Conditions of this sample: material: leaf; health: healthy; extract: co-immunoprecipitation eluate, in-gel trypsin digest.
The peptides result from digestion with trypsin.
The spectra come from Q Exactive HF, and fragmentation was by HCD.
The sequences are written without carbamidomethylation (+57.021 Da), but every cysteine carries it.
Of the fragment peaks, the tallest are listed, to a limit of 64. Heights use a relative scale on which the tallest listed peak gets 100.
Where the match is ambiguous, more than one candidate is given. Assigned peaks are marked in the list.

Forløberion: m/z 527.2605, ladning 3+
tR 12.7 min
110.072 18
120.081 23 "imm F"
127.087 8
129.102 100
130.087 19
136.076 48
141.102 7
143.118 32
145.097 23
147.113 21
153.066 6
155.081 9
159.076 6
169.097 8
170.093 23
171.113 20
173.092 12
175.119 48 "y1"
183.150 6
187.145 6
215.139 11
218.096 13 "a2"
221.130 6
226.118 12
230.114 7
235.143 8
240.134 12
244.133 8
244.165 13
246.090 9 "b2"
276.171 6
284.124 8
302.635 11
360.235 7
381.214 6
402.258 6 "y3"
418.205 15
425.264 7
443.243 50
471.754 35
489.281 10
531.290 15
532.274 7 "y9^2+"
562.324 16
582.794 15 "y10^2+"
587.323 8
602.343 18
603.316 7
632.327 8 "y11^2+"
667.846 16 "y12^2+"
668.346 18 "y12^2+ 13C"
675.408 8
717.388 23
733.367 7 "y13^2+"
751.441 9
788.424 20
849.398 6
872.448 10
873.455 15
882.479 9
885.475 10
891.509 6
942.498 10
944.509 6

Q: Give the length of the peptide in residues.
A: It contains 14 residues.

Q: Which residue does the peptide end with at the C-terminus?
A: Arginine, symbol R.

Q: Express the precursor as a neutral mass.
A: The calculation (m/z − 1.00728) × 3 returns 1578.760 Da.

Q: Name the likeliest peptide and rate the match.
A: NMAVTQFEAADARR (very strong)

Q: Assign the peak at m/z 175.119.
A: Ion: y1. m/z: 175.119. Corresponds to the last residue (R), charge 1+.

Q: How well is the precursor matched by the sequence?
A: Theoretical m/z 527.2597; mass error +1.5 ppm.